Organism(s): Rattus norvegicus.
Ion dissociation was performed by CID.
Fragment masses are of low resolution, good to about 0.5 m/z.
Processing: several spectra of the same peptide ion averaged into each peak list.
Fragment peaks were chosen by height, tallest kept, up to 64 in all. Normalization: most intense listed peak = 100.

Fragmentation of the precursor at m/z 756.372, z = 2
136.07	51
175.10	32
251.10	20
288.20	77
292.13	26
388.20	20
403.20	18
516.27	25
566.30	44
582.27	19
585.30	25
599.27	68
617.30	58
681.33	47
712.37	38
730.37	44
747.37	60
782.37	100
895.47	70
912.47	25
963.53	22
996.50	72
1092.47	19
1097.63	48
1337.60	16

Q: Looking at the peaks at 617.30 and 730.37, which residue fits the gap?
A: The spacing of 113.07 matches leucine or isoleucine (L/I), whose residue mass is 113.08.

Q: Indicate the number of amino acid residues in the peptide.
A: The peptide is 12 residues long.

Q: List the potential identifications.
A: Q[Gln->pyro-Glu]LYQTLTDYDIR
Assignment confidence: very strong

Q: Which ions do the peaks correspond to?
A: {"y6": 782.37, "y2": 288.20, "y8": 996.50, "y7": 895.47, "b5-H2O": 599.27, "precursor-H2O 2+": 747.37, "b5": 617.30, "Imm-Y": 136.07, "y5": 681.33, "b6": 730.37, "y4": 566.30, "b6-H2O": 712.37, "y1": 175.10, "b4": 516.27, "b3": 388.20, "b9-NH3": 1092.47, "y3": 403.20, "b11": 1337.60}

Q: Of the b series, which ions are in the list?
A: b3, b4, b5, b6 and b11.

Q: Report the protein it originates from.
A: Casein kinase II subunit alpha (Csnk2a1, P19139), residues 123 to 134.